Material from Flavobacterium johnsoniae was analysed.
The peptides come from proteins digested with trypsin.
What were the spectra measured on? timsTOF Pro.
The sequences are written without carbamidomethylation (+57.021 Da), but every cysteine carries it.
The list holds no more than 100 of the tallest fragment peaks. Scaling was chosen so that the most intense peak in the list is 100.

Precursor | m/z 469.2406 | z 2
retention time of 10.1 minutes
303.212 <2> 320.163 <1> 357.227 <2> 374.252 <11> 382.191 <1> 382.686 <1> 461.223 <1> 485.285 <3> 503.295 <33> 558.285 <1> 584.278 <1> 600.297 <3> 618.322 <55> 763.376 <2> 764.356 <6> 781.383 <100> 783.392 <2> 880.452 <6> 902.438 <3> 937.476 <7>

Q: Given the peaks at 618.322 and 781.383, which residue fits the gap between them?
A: Subtraction gives 163.061, which matches the residue mass of tyrosine (Y) (163.063).

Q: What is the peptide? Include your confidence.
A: GVYDEAKR
Probability correct: 99%
Other candidates: n/a

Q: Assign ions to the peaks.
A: 303.212 [y2] | 320.163 [b3] | 357.227 [y3-NH3] | 374.252 [y3] | 382.191 [b7++] | 382.686 [y6-NH3++] | 485.285 [y4-H2O] | 503.295 [y4] | 618.322 [y5] | 763.376 [b7] | 764.356 [y6-NH3] | 781.383 [y6] | 880.452 [y7] | 937.476 [precursor]